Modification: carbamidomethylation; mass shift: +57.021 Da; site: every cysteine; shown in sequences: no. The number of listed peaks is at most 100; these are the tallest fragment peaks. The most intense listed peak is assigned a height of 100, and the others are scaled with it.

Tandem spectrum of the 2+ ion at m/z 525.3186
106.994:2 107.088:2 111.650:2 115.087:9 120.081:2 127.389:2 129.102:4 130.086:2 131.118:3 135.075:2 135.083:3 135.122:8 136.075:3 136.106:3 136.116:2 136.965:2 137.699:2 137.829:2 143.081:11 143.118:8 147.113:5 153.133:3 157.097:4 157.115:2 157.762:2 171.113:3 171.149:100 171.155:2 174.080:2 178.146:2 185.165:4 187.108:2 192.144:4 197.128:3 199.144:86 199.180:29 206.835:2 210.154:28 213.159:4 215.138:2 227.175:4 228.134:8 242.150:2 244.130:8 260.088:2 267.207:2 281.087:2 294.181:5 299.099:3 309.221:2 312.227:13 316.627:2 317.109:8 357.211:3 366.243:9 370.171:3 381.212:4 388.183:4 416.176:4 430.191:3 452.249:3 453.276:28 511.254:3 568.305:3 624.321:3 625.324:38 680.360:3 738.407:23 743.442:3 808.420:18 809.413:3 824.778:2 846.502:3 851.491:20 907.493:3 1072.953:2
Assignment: VVLIGDSGVGK(+6), 99%
Modified residues: a heavy SILAC label on K11; Theoretical neutral mass: 1048.6224 Da; Explained intensity: 73%; Cleavages seen: 9 of 10; Order not shown by the fragments: none
Interpreted peaks: 171.149 [a2], 199.144 [b2], 625.324 [y7], 199.180 [int(LI-CO)], 453.276 [y5], 210.154 [y2], 738.407 [y8], 851.491 [y9], 312.227 [b3], 366.243 [y4], 143.118 [int(IG-CO)], 244.130 [int(SGV)], 135.122 [y1-H2O], 317.109 [int(GDSG)], 129.102 [int(GV-CO)], 157.097 [int(GV)], 213.159 [int(VL)], 227.175 [int(LI)], 192.144 [y2-H2O], 185.165 [int(VL-CO)], 153.133 [y1], 568.305 [y6], 136.106 [y1-NH3], 171.113 [int(IG)], 260.088 [int(GDS)], 309.221 [y3]

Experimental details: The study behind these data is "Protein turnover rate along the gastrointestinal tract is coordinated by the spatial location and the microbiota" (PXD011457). Sample from Mus musculus. Sample details: treatment: germ-free. The enzyme used for digestion was trypsin. The experiment used HCD for fragmentation.